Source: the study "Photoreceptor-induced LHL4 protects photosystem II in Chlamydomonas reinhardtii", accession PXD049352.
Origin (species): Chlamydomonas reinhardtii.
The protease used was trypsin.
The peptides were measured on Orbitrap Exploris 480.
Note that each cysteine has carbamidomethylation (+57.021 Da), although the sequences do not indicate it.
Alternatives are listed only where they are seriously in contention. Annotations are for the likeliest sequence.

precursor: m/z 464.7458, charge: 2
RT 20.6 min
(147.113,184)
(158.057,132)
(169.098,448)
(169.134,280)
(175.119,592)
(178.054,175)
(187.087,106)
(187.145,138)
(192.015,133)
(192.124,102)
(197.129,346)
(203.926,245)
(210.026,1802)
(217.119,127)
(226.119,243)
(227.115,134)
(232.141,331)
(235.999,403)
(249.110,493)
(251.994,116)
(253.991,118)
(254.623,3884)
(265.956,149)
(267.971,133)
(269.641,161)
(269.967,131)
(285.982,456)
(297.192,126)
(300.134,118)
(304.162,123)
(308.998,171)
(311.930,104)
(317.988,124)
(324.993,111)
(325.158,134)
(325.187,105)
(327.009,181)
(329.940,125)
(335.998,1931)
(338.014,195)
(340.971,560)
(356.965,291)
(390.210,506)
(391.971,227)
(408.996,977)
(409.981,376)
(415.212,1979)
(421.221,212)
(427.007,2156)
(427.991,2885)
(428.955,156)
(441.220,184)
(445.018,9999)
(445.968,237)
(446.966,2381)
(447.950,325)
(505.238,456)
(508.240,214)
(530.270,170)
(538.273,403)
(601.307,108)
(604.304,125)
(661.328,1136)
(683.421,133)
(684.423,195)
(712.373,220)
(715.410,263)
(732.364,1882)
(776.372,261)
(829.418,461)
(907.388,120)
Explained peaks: 175.119 is y(1) +R, 390.210 is y(4) +AGS, 505.238 is y(5) +D, 604.304 is y(6) +V, 661.328 is y(7) +G, 732.364 is y(8) +A, 829.418 is y(9) +P, 415.212 is y(9)^2+, 197.129 is b(2) +VP, 325.187 is b(4) +AG, 169.134 is a(2), 297.192 is a(4)
Top candidate: VPAGVDAGSR (prob. 0.99)
Modified residues: none
Chemical formula: C38H65N13O14
Calculated monoisotopic mass: 927.4774 Da
Precursor mass error: -0.4 ppm
Intensity explained: 18%
Backbone bonds with an ion: 7 of 9
Protein match: Chloroplast DnaJ-like protein 1 (CDJ1, Q66YD3)
Taxon: Chlamydomonas reinhardtii